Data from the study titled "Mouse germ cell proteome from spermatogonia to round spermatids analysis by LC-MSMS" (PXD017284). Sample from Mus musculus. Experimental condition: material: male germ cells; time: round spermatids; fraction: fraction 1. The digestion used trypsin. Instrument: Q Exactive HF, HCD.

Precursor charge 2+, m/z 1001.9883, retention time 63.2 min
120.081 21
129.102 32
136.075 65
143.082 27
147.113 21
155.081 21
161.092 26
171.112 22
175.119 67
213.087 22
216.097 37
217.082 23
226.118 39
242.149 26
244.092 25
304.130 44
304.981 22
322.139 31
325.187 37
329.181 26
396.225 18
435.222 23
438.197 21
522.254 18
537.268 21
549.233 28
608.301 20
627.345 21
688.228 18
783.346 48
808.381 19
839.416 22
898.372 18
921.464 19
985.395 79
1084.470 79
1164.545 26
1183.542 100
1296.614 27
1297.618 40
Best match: ASYISSAQLDQPDPGAVAAAA (confidence 90%)
PTMs: none | Chemical formula: C86H135N23O32 | Precursor mass error: -1.1 ppm | Explained intensity: 39% | From protein: Triokinase/FMN cyclase (Tkfc, Q8VC30) | Observed mass: 2001.962 Da | Order not shown by the fragments: A1-Y3, S6-Q8, D10-Q11, P12-D13, P14-A19
Fragment assignments: {"136.075": "immonium Y", "143.082": "y2-H2O", "161.092": "y2", "226.118": "int PGA", "242.149": "int AVA", "304.130": "b3-H2O", "322.139": "b3", "325.187": "int PGAV", "396.225": "int PGAVA", "435.222": "b4", "438.197": "int QPDP", "522.254": "b5", "537.268": "int PDPGAV", "627.345": "y8", "808.381": "b8", "839.416": "y10", "921.464": "b9", "1164.545": "b11"}